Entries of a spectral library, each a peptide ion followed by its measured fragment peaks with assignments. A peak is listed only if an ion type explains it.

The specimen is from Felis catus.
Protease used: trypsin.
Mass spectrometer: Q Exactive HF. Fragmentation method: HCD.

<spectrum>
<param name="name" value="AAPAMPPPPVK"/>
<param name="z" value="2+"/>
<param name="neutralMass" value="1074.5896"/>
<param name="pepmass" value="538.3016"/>
<x>84.082 104.053 115.087 129.102 130.086 143.082 147.113 240.134 283.177 294.181 300.137 311.171 317.700 343.235 371.174 397.190 422.277 440.287 634.393 765.434 836.472</x>
<intensity>12 20 17 56 14 13 34 19 5 5 20 14 12 13 6 8 5 56 100 11 11</intensity>
<assignment>"immonium K-NH3" "immonium M" "a2" "y1-H2O" "y1-NH3" "b2" "y1" "b3" "a4" "int. PPV" "int. PAM" "b4" "y6 2+" "y3" "int. APAM" "int. PAMP" "y4-H2O" "y4" "y6" "y7" "y8"</assignment>
</spectrum>
Probability: 99%